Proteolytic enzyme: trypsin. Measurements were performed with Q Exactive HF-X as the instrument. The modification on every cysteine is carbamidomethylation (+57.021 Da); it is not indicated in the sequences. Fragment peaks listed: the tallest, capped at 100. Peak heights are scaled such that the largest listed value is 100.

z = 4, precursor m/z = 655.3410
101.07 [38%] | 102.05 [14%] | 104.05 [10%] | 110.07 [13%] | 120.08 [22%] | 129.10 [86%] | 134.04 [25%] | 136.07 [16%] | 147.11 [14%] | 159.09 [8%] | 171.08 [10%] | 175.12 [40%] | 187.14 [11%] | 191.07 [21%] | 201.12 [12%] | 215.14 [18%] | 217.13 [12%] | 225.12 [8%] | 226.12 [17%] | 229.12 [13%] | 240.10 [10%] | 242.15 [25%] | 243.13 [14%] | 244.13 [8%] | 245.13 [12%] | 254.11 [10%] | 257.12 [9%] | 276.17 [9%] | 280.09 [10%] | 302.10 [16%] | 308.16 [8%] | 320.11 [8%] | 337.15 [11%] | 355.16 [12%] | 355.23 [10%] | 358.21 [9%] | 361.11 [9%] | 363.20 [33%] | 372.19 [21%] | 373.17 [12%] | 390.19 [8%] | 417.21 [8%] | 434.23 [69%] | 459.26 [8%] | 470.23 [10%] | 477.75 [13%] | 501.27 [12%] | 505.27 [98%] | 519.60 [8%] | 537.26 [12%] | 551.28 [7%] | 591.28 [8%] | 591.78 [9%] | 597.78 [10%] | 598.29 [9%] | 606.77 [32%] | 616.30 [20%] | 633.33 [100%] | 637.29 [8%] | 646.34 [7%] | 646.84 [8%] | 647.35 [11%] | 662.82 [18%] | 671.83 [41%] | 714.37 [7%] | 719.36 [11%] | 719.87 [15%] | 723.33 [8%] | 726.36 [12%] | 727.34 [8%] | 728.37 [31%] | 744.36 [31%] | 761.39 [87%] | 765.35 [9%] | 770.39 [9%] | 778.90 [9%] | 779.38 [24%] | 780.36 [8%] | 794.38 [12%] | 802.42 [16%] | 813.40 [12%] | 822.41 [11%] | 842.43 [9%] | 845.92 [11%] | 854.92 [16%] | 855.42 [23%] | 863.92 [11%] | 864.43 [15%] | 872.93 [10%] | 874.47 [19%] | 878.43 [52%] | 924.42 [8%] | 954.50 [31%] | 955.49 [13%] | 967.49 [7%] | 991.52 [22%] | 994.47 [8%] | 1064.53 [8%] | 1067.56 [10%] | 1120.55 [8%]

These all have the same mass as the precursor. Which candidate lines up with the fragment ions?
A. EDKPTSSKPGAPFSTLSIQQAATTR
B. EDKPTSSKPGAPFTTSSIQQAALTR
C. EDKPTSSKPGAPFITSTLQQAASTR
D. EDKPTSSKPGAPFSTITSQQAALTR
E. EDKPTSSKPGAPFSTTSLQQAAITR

Candidate C. Per candidate, the matched b and y ions number 8 for A, 6 for B, 16 for C, 9 for D and 6 for E.

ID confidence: confident
Annotation:
ion	m/z
y(1)	175.12
y(2)	276.17
y(3)	363.20
y(4)	434.23
y(5)	505.27
y(6)	633.33
y(7)	761.39
y(8)	874.47
b(3)	373.17
b(12)++	598.29
b(13)++	671.83
b(14)++	728.37
b(15)++	778.90
b(15)+++	519.60
b(16)++	822.41
b(17)++	872.93
y(4)-NH3	417.21
y(6)-NH3	616.30
y(6)-H2O++	308.16
y(7)-NH3	744.36
y(7)-H2O++	372.19
b(3)-H2O	355.16
b(8)-H2O	855.42
b(13)-H2O++	662.82
b(14)-H2O++	719.36
b(14)-NH3++	719.87
b(15)-NH3++	770.39
b(16)-H2O++	813.40
b(17)-H2O++	863.92
b(17)-NH3++	864.43
a(1)	102.05
internal IT-CO	187.14
internal IT	215.14
internal PF-CO	217.13
internal PGA	226.12
internal LQ	242.15
internal DK	244.13
internal PF	245.13
internal QQ	257.12
internal PFI	358.21
internal PFIT	459.26
internal PGAPF	470.23
internal PTSSK	501.27
immonium Q	101.07
immonium F	120.08